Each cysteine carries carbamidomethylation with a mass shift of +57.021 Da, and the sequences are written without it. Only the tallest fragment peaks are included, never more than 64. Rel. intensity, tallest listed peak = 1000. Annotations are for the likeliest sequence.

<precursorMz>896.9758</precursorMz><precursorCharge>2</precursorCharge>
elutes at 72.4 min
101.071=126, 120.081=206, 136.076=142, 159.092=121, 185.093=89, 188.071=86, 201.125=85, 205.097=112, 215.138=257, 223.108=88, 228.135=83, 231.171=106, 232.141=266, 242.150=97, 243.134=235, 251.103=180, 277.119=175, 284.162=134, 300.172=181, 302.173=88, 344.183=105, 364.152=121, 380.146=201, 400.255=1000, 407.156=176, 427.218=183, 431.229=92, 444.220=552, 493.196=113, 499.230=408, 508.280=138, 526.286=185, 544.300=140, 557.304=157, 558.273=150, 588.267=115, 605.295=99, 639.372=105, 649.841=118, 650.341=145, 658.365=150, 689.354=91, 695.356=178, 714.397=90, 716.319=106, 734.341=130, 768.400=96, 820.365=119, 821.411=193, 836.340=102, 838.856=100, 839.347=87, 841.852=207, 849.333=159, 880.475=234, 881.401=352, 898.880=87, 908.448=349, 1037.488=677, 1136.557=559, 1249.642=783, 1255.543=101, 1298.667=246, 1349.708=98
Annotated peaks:
232.141  y2
444.220  y4
557.304  y5
821.411  y7
908.448  y8
1037.488  y9
1136.557  y10
1249.642  y11
243.134  b2
344.183  b3
544.300  b5
1349.708  b12
427.218  b4-18
526.286  b5-18
639.372  b6-18
215.138  a2
201.125  internal TV
223.108  internal SY-28
251.103  internal SY
284.162  internal TTV-18
302.173  internal TTV
380.146  internal ESY
136.076  immonium Y
Sequence: LETTVLVESYTLPDGR (99%)
Modified residues: none
Theoretical neutral mass: 1791.9254 Da
Error: +6.5 ppm
Share of listed intensity explained: 46%
Bond coverage: 10 of 15
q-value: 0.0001
Protein: Actin-related protein 2 (ACTR2, P61160)
Location: 235-250
Taxon: Homo sapiens
Observed mass: 1791.937 Da
Specificity: one end was not made by the enzyme

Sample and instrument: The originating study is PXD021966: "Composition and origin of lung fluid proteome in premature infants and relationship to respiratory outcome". The sample derives from Homo sapiens. Experimental condition: material: tracheal aspirate; clinical group: intubated premature infant with lung injury. The digest was prepared with trypsin. Fragmentation: HCD; instrument: Q Exactive.